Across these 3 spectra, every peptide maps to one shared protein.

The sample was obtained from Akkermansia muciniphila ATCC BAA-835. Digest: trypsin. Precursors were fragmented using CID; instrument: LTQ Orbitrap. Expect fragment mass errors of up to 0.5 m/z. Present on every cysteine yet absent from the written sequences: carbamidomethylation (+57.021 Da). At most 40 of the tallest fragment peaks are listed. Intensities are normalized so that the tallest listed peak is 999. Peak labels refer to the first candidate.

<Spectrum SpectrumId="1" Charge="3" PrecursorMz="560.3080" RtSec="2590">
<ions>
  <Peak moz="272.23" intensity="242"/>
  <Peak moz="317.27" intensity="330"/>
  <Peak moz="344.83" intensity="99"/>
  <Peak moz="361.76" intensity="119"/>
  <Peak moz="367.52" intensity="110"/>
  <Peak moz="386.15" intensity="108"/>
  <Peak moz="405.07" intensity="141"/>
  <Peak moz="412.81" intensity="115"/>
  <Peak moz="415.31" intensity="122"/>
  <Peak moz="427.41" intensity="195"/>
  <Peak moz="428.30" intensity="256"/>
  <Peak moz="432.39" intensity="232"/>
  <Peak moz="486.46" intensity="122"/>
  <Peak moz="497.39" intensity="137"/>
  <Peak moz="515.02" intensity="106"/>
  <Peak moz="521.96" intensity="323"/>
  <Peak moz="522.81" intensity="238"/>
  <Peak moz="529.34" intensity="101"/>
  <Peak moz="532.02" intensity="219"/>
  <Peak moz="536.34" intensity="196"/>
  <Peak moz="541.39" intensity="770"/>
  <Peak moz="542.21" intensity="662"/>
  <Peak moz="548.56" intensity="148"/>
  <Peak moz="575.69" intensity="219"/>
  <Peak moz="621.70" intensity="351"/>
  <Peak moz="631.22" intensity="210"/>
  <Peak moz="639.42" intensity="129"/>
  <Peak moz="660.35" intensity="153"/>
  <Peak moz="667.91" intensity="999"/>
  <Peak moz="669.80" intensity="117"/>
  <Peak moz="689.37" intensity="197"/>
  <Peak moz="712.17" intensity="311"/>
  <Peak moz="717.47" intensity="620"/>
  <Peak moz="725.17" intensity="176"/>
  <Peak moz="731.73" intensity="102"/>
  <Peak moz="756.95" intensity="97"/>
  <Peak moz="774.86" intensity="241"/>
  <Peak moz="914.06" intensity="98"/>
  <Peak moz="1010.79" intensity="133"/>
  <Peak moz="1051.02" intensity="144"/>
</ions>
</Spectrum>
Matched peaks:
317.27 → y3
405.07 → y8^2
427.41 → b8-H2O^2
575.69 → y11^2
639.42 → y12^2
667.91 → y13^2
717.47 → y14^2 or b14^2
774.86 → y15^2
Best candidate: MNVGQVLEAHLGIAAR
Estimated probability: 99%

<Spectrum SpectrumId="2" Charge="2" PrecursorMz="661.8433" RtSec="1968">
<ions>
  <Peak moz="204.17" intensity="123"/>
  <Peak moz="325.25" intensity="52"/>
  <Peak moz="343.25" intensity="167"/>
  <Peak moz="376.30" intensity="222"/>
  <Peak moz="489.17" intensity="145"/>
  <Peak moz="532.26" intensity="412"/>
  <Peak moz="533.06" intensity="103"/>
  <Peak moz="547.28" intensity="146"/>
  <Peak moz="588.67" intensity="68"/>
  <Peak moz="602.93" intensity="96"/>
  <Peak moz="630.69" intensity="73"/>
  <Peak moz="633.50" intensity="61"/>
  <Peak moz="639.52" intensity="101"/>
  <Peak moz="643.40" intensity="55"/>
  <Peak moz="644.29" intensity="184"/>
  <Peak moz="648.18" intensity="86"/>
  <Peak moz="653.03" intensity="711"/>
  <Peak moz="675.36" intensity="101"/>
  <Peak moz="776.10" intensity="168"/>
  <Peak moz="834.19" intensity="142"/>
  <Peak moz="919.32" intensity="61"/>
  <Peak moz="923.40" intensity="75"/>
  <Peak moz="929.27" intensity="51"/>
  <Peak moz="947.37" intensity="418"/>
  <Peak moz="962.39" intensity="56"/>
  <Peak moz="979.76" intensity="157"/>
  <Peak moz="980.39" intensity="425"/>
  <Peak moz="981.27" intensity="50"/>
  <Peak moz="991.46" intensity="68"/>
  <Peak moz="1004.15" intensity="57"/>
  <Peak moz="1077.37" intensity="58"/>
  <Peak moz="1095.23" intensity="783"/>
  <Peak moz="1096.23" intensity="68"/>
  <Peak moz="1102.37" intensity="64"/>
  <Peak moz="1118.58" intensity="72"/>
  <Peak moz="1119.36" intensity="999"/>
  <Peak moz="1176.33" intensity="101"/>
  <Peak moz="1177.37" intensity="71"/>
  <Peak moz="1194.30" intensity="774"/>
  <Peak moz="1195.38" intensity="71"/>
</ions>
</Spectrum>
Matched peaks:
204.17 → y2
325.25 → b3-H2O
343.25 → b3
376.30 → y4
489.17 → y5
547.28 → b5
648.18 → b6
653.03 → parent-H2O^2
675.36 → y6
776.10 → y7
834.19 → b7
919.32 → a8
923.40 → y8
929.27 → b8-H2O
947.37 → b8
962.39 → y9-H2O
980.39 → y9
981.27 → y9 iso1
1077.37 → y10-H2O
1095.23 → y10
1096.23 → y10 iso1
1102.37 → b10-NH3
1119.36 → b10
1176.33 → b11
1194.30 → y11
1195.38 → y11 iso1
Best candidate: KVDGFTWIGDGK
Estimated probability: 99%

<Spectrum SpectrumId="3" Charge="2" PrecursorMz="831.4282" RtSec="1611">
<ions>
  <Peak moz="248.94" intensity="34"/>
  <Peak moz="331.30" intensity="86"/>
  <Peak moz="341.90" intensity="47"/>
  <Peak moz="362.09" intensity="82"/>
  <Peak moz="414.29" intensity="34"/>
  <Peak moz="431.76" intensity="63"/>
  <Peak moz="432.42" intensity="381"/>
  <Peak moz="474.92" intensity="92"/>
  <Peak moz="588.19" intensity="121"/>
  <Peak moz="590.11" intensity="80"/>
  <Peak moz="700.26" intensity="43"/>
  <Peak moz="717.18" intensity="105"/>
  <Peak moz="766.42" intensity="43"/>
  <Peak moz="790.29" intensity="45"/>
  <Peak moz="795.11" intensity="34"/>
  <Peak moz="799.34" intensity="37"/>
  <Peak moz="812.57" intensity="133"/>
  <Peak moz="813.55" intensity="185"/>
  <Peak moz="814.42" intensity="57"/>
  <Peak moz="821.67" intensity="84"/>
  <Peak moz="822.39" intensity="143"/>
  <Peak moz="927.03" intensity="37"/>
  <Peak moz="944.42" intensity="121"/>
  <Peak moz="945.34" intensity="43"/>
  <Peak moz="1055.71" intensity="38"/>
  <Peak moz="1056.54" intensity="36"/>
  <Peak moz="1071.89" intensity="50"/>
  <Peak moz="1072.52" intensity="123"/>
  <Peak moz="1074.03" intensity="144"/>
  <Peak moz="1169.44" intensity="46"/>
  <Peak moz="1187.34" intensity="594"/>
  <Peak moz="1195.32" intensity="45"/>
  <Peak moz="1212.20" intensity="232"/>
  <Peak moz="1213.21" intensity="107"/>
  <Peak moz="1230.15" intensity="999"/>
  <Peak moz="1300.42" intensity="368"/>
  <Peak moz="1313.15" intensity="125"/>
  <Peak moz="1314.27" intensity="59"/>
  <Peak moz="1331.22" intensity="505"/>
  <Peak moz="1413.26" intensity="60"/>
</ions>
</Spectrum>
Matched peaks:
248.94 → b2
362.09 → b3
432.42 → y4
474.92 → b4
588.19 → y6
590.11 → b5
717.18 → y7
822.39 → parent-H2O^2
944.42 → y9
1072.52 → y10
1074.03 → b9
1169.44 → y11-H2O
1187.34 → y11
1212.20 → b11-H2O
1213.21 → b11-H2O iso1
1230.15 → b11
1300.42 → y12
1331.22 → b12
Best candidate: M(ox)TLIDQNIEGVTPSK
Estimated probability: 99%

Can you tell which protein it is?
DNA-directed RNA polymerase subunit beta (rpoB, B2UQY2).

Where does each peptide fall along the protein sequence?
MTLIDQNIEGVTPSK (411-425), MNVGQVLEAHLGIAAR (1077-1092), KVDGFTWIGDGK (1120-1131).

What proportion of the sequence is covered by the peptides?
Residue count: 43 covered of 1312 total (3%).